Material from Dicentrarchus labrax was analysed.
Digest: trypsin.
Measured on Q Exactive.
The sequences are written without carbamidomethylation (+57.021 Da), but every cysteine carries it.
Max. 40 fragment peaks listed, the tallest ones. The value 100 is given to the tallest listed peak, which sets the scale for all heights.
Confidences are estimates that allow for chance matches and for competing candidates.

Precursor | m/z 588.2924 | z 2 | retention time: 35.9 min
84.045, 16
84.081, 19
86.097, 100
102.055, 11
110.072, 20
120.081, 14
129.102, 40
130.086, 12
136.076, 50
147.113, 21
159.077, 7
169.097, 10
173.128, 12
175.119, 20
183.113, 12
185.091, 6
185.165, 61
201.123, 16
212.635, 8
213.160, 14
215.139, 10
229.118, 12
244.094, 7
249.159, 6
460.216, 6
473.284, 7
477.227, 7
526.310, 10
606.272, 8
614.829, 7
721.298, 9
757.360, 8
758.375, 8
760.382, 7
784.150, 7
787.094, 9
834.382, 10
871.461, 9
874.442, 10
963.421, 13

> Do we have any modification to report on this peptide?
No.

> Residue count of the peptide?
A total of 10 residues.

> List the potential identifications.
VIELDESNEK [very strong, 99%]

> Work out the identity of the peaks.
y1+ (147.113), y4+ (477.227), y5+ (606.272), y6+ (721.298), y7+ (834.382), y8+ (963.421), b2+ (213.160), y1-H2O+ (129.102), y1-NH3+ (130.086), a2+ (185.165), E-H2O immonium (84.045), K-NH3 immonium (84.081), L/I immonium (86.097), E immonium (102.055)

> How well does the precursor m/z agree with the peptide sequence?
Since the calculated m/z is 588.2932, the error works out to -1.3 ppm.